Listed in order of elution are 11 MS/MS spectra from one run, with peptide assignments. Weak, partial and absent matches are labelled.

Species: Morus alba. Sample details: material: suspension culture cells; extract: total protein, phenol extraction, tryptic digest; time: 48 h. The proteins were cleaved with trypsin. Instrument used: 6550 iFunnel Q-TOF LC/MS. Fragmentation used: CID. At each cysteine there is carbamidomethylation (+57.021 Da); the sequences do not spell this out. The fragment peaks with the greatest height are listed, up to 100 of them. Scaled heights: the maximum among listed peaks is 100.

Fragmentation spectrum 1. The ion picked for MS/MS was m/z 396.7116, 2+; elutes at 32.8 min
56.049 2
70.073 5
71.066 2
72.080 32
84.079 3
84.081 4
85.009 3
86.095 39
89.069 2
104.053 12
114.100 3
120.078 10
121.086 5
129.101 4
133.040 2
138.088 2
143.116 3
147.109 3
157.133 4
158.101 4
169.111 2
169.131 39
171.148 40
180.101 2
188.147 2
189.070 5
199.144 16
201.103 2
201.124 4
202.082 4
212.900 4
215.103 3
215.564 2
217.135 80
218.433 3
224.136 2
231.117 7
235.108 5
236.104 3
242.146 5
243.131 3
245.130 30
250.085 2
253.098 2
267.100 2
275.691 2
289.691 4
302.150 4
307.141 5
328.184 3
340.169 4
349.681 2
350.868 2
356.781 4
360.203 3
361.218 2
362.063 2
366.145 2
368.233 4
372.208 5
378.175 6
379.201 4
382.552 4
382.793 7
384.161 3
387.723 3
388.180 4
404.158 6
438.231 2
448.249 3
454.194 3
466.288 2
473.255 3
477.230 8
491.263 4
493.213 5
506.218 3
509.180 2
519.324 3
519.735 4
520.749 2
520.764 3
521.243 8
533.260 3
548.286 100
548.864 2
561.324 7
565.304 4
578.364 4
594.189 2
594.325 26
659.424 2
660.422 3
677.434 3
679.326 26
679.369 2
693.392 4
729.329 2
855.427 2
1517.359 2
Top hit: LMGLACK
Conf.: 0.95
What each peak is: {"307.141": "y2+", "378.175": "y3+", "491.263": "y4+", "548.286": "y5+", "679.326": "y6+", "340.169": "y6++", "245.130": "b2+", "302.150": "b3+", "129.101": "y1-H2O+", "473.255": "y4-H2O+", "217.135": "a2+", "189.070": "internal MG", "242.146": "internal GLA", "84.081": "imm K-NH3", "86.095": "imm L/I", "104.053": "imm M"}

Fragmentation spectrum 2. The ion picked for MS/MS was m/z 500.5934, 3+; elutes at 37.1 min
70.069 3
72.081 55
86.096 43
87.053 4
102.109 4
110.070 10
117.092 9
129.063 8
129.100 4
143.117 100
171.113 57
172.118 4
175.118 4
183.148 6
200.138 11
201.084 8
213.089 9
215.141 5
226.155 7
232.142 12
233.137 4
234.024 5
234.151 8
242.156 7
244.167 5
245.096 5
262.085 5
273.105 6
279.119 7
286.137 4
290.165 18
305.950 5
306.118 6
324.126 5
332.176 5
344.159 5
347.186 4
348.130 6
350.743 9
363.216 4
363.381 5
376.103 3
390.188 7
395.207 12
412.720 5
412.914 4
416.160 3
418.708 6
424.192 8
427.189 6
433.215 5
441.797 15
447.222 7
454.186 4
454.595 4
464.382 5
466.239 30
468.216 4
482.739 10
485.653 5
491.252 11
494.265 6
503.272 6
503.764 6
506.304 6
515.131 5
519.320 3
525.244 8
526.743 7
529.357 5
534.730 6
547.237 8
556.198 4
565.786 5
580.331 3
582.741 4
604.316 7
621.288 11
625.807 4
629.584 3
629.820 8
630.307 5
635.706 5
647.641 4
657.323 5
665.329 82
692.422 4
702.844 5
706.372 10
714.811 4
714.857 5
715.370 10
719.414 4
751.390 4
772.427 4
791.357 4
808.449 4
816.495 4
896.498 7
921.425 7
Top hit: AVAENHADLIAYGR
Conf.: 0.99
What each peak is: {"175.118": "y1+", "232.142": "y2+", "395.207": "y3+", "466.239": "y4+", "290.165": "y5++", "692.422": "y6+", "629.820": "y11++", "665.329": "y12++", "714.857": "y13++", "171.113": "b2+", "921.425": "b9+", "621.288": "y11-NH3++", "468.216": "b5-NH3+", "625.807": "b12-H2O++", "143.117": "a2+", "72.081": "imm V", "86.096": "imm L/I", "110.070": "imm H", "172.118": "b2+ isotope"}

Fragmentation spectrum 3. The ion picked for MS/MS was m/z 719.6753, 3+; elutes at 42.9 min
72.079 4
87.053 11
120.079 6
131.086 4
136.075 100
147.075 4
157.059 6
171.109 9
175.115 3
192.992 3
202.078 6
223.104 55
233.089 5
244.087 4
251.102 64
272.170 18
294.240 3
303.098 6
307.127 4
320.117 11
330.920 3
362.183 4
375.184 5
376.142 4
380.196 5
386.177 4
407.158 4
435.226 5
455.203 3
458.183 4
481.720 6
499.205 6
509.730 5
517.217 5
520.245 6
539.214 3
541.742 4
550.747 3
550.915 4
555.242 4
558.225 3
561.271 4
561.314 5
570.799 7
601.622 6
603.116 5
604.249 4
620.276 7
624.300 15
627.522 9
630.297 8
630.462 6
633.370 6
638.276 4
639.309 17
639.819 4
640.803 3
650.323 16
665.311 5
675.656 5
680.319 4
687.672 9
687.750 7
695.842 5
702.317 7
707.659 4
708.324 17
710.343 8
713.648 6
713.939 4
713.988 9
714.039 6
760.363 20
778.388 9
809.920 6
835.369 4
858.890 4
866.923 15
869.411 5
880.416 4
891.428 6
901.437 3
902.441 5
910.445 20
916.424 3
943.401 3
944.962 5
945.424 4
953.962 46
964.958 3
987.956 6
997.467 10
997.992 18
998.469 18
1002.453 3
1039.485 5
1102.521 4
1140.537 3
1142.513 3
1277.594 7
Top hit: YSSSNVEIHTFNQSQYPR
Conf.: 0.99
What each peak is: {"272.170": "y2+", "435.226": "y3+", "650.323": "y5+", "778.388": "y6+", "1039.485": "y8+", "520.245": "y8++", "1140.537": "y9+", "1277.594": "y10+", "639.309": "y10++", "695.842": "y11++", "760.363": "y12++", "866.923": "y14++", "910.445": "y15++", "953.962": "y16++", "997.467": "y17++", "665.311": "y17+++", "251.102": "b2+", "539.214": "b5+", "638.276": "b6+", "880.416": "b8+", "630.297": "y10-H2O++", "901.437": "y15-H2O++", "944.962": "y16-H2O++", "945.424": "y16-NH3++", "233.089": "b2-H2O+", "407.158": "b4-H2O+", "620.276": "b6-H2O+", "550.747": "b10-H2O++", "223.104": "a2+", "713.988": "p-NH3+++", "376.142": "internal SSSN", "72.079": "imm V", "120.079": "imm F", "136.075": "imm Y"}

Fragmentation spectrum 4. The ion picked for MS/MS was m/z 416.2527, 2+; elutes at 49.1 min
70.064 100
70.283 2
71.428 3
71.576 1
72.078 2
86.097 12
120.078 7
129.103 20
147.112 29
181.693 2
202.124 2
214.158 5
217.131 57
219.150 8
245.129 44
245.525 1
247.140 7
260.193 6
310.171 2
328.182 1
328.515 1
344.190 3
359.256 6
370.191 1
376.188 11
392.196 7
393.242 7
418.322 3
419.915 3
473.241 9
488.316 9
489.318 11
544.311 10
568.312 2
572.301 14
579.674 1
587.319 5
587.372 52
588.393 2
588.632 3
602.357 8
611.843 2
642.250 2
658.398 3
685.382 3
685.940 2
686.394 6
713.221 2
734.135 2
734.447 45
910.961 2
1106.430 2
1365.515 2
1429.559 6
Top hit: PFVEVLK
Conf.: 0.75
What each peak is: {"147.112": "y1+", "260.193": "y2+", "359.256": "y3+", "488.316": "y4+", "587.372": "y5+", "734.447": "y6+", "245.129": "b2+", "344.190": "b3+", "473.241": "b4+", "572.301": "b5+", "685.382": "b6+", "217.131": "a2+", "544.311": "a5+", "310.171": "internal VEV-H2O", "328.182": "internal VEV", "70.064": "imm P", "72.078": "imm V", "86.097": "imm L/I", "120.078": "imm F"}

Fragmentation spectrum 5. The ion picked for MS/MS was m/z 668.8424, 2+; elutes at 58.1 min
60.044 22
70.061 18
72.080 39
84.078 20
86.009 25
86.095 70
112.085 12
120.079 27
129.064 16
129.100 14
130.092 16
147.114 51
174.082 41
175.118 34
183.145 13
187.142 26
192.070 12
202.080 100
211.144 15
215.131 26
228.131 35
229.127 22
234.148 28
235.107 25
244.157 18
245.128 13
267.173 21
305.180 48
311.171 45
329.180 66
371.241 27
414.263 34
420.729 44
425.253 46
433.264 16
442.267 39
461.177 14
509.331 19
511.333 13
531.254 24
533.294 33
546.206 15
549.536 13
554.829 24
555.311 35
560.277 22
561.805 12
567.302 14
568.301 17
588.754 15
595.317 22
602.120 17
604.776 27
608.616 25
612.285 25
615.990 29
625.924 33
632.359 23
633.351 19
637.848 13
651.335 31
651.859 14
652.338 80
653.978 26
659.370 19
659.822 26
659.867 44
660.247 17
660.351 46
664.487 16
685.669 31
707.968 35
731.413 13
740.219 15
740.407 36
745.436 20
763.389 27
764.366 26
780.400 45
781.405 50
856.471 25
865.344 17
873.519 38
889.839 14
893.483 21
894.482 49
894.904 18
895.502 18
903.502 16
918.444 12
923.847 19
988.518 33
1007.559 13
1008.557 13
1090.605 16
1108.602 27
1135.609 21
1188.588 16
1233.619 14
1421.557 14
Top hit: SNFDQLVEVASK
Conf.: 0.99
What each peak is: {"147.114": "y1+", "234.148": "y2+", "305.180": "y3+", "533.294": "y5+", "632.359": "y6+", "745.436": "y7+", "873.519": "y8+", "988.518": "y9+", "1135.609": "y10+", "568.301": "y10++", "202.080": "b2+", "856.471": "y8-NH3+", "60.044": "a1+", "72.080": "imm V", "86.095": "imm L/I", "120.079": "imm F"}
Likely co-fragmented peptide: INTLLQGYSGIR [z=2] - y1+ 175.118, b3+ 329.180, b4+ 442.267, y5+ 595.317, y6+ 652.338, y7+ 780.400, y8+ 893.483

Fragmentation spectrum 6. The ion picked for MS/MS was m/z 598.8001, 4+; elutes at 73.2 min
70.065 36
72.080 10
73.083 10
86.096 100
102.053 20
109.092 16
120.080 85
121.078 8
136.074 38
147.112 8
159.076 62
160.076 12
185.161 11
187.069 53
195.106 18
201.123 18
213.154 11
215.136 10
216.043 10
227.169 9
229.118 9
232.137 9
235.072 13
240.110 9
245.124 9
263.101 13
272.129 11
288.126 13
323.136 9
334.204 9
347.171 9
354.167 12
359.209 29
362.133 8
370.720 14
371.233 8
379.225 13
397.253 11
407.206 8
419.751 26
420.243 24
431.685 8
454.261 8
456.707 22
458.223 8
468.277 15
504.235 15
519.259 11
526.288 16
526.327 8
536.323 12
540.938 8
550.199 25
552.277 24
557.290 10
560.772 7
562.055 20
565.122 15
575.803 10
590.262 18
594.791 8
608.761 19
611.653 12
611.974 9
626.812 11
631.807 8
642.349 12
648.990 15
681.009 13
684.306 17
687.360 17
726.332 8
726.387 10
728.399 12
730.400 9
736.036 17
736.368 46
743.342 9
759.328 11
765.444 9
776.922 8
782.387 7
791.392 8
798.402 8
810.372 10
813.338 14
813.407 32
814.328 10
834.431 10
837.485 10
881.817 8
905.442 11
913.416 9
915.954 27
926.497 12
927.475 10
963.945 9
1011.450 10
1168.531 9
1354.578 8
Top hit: DAFDLYDVDKNGLISAEELHK
Conf.: 0.99
What each peak is: {"147.112": "y1+", "397.253": "y3+", "526.288": "y4+", "726.387": "y6+", "813.407": "y7+", "407.206": "y7++", "926.497": "y8+", "776.922": "y14++", "834.431": "y15++", "915.954": "y16++", "736.036": "y19+++", "552.277": "y19++++", "187.069": "b2+", "159.076": "a2+", "458.223": "internal DVDK", "72.080": "imm V", "86.096": "imm L/I", "102.053": "imm E", "120.080": "imm F", "136.074": "imm Y"}

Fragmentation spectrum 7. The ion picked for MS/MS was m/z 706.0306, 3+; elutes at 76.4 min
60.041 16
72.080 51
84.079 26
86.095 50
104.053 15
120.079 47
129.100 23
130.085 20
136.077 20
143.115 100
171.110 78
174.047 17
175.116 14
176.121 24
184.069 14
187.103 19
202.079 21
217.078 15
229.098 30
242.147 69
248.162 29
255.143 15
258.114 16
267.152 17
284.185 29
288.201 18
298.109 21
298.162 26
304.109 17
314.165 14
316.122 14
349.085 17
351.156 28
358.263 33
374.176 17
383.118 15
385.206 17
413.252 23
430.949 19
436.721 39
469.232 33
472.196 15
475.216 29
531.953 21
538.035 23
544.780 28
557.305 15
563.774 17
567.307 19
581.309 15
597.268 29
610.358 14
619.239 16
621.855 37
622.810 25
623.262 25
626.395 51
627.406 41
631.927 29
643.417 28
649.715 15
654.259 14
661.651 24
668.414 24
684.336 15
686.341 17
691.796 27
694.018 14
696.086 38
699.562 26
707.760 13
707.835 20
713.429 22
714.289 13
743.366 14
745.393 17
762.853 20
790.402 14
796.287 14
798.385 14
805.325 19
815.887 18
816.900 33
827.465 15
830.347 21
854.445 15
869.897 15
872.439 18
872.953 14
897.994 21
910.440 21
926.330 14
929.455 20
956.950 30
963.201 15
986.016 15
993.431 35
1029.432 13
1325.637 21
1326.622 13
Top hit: GIAMLEASVTDSNNSPLQLR
Conf.: 0.90
What each peak is: {"175.116": "y1+", "288.201": "y2+", "626.395": "y5+", "713.429": "y6+", "827.465": "y7+", "622.810": "y11++", "815.887": "y15++", "171.110": "b2+", "242.147": "b3+", "686.341": "b7+", "872.439": "b9+", "563.774": "y10-NH3++", "929.455": "y17-NH3++", "854.445": "b9-H2O+", "143.115": "a2+", "298.109": "internal SNN-H2O", "304.109": "internal TDS", "314.165": "internal LEA", "316.122": "internal SNN", "72.080": "imm V", "86.095": "imm L/I", "104.053": "imm M"}

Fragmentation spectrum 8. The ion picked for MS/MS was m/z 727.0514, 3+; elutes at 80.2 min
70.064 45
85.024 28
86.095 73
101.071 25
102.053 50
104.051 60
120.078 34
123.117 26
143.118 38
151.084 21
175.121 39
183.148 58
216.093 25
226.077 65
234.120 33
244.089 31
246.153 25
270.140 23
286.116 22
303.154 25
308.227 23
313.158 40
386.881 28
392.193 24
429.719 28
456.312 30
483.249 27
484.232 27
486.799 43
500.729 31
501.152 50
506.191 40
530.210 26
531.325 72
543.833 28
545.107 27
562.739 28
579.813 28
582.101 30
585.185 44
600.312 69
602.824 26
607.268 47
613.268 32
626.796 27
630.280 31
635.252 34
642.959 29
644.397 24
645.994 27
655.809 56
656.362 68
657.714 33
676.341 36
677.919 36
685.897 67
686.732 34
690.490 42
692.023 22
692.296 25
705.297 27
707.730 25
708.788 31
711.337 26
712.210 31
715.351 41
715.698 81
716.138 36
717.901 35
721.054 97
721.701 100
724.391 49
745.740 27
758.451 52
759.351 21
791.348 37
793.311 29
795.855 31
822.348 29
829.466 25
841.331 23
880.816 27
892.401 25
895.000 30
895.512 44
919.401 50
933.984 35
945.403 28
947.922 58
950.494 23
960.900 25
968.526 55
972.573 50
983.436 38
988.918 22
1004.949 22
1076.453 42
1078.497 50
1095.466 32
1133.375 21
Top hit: ENFDFRPGMITINLDLKR
Conf.: 0.99
What each peak is: {"175.121": "y1+", "531.325": "y4+", "644.397": "y5+", "758.451": "y6+", "972.573": "y8+", "486.799": "y8++", "685.897": "y12++", "895.000": "y15++", "968.526": "y16++", "244.089": "b2+", "506.191": "b4+", "711.337": "b12++", "635.252": "b5-H2O+", "791.348": "b6-H2O+", "945.403": "b8-H2O+", "1076.453": "b9-H2O+", "759.351": "b13-H2O++", "721.054": "p-H2O+++", "70.064": "imm P", "86.095": "imm L/I", "104.051": "imm M", "120.078": "imm F"}

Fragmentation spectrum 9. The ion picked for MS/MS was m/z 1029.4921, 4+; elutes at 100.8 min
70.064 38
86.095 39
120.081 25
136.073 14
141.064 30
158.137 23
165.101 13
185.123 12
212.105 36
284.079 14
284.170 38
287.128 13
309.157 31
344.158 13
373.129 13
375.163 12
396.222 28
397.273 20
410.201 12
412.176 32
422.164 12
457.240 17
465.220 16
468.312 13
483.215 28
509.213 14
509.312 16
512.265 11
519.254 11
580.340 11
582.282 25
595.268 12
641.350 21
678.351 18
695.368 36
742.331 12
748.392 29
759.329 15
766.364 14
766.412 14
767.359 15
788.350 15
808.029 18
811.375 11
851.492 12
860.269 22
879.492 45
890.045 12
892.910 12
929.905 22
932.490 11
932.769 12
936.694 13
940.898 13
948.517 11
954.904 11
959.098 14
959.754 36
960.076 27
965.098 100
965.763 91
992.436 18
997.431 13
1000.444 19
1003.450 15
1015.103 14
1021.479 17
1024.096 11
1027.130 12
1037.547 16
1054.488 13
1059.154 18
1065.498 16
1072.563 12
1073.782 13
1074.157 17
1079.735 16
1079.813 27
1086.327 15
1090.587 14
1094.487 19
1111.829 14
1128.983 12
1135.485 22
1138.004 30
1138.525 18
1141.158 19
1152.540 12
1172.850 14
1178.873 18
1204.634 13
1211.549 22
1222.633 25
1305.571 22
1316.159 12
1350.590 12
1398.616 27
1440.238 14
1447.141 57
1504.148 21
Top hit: ADGPAAVLAIGTANPPNYFFQTDYPDFYFHITNSDHK
Conf.: 0.90
What each peak is: {"284.170": "y2+", "595.268": "y14+++", "1000.444": "y16++", "1138.004": "y18++", "1211.549": "y19++", "808.029": "y19+++", "1398.616": "y22++", "932.769": "y22+++", "1447.141": "y23++", "965.098": "y23+++", "1504.148": "y24++", "412.176": "b5+", "483.215": "b6+", "582.282": "b7+", "695.368": "b8+", "766.412": "b9+", "879.492": "b10+", "1037.547": "b12+", "1222.633": "b14+", "940.898": "y15-H2O++", "1128.983": "y18-H2O++", "748.392": "b9-H2O+", "1090.587": "b13-H2O+", "1204.634": "b14-H2O+", "851.492": "a10+", "309.157": "internal NPP", "375.163": "internal PNY", "70.064": "imm P", "86.095": "imm L/I", "120.081": "imm F", "136.073": "imm Y"}

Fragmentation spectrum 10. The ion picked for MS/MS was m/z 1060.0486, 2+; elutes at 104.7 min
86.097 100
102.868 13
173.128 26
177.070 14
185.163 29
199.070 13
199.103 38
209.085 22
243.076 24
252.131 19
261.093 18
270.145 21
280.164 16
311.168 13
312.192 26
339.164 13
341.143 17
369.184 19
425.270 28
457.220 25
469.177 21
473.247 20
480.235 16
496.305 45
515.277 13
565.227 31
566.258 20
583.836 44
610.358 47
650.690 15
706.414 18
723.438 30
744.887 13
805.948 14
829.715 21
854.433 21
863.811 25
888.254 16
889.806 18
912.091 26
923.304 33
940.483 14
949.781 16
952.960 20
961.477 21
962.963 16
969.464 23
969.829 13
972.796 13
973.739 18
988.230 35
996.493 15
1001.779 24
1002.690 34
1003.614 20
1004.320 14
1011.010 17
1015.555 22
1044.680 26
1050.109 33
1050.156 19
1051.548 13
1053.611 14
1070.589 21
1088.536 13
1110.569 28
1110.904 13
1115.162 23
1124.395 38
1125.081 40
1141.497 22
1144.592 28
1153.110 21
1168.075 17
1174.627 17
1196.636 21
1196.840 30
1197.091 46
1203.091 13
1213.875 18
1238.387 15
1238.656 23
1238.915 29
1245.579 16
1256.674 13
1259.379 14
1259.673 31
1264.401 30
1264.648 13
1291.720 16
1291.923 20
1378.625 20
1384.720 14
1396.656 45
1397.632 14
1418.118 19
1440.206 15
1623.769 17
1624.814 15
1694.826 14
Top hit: TPILANIYTYFSYVSNPR
Conf.: 0.90
What each peak is: {"473.247": "y4+", "969.464": "y8+", "1396.656": "y11+", "1623.769": "y13+", "1694.826": "y14+", "312.192": "b3+", "425.270": "b4+", "496.305": "b5+", "610.358": "b6+", "723.438": "b7+", "1384.720": "b12+", "369.184": "y3-NH3+", "1378.625": "y11-H2O+", "706.414": "b7-NH3+", "1051.548": "p-NH3++", "86.097": "imm L/I"}

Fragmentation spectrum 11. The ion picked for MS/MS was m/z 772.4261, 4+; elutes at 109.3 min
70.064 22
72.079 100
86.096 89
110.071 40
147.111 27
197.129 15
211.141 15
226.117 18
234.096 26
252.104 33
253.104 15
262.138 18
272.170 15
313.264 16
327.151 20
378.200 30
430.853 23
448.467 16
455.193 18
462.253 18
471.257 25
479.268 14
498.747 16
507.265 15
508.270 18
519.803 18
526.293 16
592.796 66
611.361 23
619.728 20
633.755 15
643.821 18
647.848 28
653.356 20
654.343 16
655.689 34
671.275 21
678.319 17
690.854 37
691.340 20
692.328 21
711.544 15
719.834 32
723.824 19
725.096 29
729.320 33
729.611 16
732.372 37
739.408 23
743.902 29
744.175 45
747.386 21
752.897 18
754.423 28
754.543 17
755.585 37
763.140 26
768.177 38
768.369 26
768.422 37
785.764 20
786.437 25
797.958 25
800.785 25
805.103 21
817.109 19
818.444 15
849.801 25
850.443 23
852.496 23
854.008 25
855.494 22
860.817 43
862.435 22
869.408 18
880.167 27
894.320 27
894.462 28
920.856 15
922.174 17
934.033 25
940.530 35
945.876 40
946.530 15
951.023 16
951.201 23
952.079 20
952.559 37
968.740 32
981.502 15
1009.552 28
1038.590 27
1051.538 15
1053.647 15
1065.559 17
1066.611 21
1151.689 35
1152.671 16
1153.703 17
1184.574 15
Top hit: GGHAALPQHSIDPVLAASNVIVSLQHLVSR
Conf.: 0.90
What each peak is: {"611.361": "y5+", "739.408": "y6+", "852.496": "y7+", "1038.590": "y9+", "519.803": "y9++", "1151.689": "y10+", "854.008": "y16++", "952.079": "y18++", "1009.552": "y19++", "785.764": "y22+++", "860.817": "y24+++", "922.174": "y26+++", "945.876": "y27+++", "252.104": "b3+", "507.265": "b6+", "732.372": "b8+", "1184.574": "b12+", "592.796": "b12++", "690.854": "b14++", "747.386": "b15++", "818.444": "b17++", "234.096": "b3-H2O+", "1051.538": "b11-H2O+", "1065.559": "b22-H2O++", "479.268": "a6+", "768.177": "p-NH3++++", "678.319": "internal PQHSID", "70.064": "imm P", "72.079": "imm V", "86.096": "imm L/I", "110.071": "imm H", "768.422": "p-NH3++++ isotope"}